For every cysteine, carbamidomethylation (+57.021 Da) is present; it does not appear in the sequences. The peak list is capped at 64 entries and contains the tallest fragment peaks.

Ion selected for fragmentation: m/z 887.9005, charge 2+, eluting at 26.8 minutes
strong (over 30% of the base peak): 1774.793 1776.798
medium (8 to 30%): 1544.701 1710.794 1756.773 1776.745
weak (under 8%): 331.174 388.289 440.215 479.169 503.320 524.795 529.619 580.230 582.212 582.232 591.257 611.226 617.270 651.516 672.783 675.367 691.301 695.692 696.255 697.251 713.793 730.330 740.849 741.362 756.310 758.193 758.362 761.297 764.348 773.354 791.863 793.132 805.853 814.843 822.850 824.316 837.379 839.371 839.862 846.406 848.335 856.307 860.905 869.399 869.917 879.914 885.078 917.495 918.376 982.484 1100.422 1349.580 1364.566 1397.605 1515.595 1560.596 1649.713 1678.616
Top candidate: TEPDHMM(ox)LEGDDKLK
Confidence: 0.60
Alternatives: TEPDHM(ox)MLEGDDKLK (0.40)
The site of the modification is ambiguous.
Protein match: Uncharacterized protein LOC109101848 (LOC109101848, A0A9Q9XYJ4)
Protein positions: 112-126
Interpreted peaks for the first candidate: 388.289 = y3+, 503.320 = y4+, 580.230 = b5+, 675.367 = y6+, 764.348 = y13-NH3++, 805.853 = b14-H2O++, 814.843 = b14++, 837.379 = y14++, 917.495 = y8+, 1100.422 = b9+, 1515.595 = b13+, 1544.701 = y13+, 1774.793 = parent+

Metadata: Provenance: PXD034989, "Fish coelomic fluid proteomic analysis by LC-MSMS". The proteins were cleaved with trypsin. The instrument in this experiment was timsTOF Pro.